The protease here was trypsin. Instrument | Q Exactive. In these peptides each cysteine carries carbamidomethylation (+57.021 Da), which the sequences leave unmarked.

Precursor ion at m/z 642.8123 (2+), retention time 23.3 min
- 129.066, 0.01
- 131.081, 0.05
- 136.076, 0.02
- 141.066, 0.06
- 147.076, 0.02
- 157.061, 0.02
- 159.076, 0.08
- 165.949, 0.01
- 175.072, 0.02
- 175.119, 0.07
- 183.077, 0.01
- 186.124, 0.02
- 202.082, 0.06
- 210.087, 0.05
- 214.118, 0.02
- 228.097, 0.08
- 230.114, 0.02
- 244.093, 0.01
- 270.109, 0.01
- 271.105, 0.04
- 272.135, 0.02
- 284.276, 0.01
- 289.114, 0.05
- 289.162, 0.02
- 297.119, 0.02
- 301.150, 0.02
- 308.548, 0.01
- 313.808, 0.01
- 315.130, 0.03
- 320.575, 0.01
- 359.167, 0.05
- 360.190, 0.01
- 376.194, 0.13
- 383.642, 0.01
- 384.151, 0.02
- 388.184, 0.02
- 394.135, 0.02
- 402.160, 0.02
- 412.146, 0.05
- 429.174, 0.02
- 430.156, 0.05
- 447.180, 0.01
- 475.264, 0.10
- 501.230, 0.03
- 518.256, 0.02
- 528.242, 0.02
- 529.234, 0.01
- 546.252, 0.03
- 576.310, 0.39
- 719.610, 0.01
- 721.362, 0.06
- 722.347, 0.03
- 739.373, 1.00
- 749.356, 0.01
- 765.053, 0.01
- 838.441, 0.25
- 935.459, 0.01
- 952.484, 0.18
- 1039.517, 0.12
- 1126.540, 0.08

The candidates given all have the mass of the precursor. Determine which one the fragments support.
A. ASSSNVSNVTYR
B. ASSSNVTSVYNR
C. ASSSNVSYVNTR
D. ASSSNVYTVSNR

D.

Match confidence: 0.99
Identified fragments: 739.373 is y6; 576.310 is y5; 838.441 is y7; 952.484 is y8; 376.194 is y3; 1039.517 is y9; 475.264 is y4; 228.097 is b3-H2O; 1126.540 is y10; 159.076 is b2; 175.119 is y1; 141.066 is b2-H2O; 721.362 is y6-H2O; 202.082 is int(SN); 430.156 is b5-NH3; 131.081 is a2; 289.114 is int(SSN); 359.167 is y3-NH3; 271.105 is int(SSN-H2O); 722.347 is y6-NH3; 315.130 is b4-H2O; 546.252 is b6; 429.174 is b5-H2O; 301.150 is int(SNV); 175.072 is int(SS); 157.061 is int(SS-H2O); 186.124 is int(NV-CO); 528.242 is b6-H2O; 214.118 is int(NV); 289.162 is y2; 272.135 is y2-NH3; 388.184 is int(SSNV); 136.076 is immonium Y; 518.256 is a6; 147.076 is int(SS-CO); 935.459 is y8-NH3; 447.180 is b5